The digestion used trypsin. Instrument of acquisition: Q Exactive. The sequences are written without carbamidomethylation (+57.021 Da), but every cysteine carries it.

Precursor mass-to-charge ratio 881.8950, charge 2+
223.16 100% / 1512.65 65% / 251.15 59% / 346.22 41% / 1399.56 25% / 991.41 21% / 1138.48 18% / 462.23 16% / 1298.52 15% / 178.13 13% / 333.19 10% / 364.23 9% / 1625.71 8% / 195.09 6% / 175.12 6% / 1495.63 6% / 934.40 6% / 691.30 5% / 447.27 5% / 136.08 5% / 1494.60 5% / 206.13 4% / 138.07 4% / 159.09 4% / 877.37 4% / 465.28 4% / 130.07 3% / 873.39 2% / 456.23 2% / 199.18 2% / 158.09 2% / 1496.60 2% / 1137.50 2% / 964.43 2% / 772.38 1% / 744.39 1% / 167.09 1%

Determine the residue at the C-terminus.
Arginine, R.

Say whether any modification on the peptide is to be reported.
Modifications to report: none.

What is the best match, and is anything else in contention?
  HILTCFGGGENDETGR: 99%

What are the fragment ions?
175.12 y1, 333.19 y3, 462.23 y4, 691.30 y6, 877.37 y8, 934.40 y9, 991.41 y10, 1138.48 y11, 1298.52 y12, 1399.56 y13, 1512.65 y14, 1625.71 y15, 251.15 b2, 364.23 b3, 465.28 b4, 772.38 b6, 158.09 y1-17, 1495.63 y14-17, 346.22 b3-18, 447.27 b4-18, 223.16 a2, 744.39 a6, 873.39 parent-17^2+

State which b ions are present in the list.
b2, b3, b4 and b6.

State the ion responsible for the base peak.
m/z 223.16 is identified as a2, representing the first 2 residues (HI), charge 1+, minus CO.